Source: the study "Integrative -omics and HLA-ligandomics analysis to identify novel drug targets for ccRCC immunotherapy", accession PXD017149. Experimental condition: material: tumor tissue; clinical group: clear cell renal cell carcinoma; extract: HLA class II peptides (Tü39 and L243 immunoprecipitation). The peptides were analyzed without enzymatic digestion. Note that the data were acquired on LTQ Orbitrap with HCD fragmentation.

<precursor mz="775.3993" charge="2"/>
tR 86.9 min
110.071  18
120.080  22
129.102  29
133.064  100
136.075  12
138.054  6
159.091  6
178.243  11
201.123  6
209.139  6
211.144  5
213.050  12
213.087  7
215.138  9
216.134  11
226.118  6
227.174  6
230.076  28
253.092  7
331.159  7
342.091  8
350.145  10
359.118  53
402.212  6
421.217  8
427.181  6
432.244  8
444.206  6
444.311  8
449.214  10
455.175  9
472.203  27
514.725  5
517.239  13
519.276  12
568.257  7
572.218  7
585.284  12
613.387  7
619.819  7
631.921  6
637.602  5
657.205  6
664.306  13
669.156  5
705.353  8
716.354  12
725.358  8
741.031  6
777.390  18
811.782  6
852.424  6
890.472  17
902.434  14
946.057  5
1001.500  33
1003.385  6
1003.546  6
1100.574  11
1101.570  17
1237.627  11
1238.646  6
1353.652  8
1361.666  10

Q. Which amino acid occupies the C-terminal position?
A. G = glycine.

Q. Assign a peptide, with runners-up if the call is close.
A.
- DNEILIFWSKDIG: 99%

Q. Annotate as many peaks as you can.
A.
Imm-F 120.08
Imm-W 159.09
b2-17 213.05
b2 230.08
internal SKD 331.16
b3-17 342.09
b3 359.12
internal WSK 402.21
y4 432.24
a4 444.21
b4-17 455.18
b4 472.20
internal WSKD 517.24
y5 519.28
b5-17 568.26
b5 585.28
y6 705.35
y7 852.42
b11 1361.67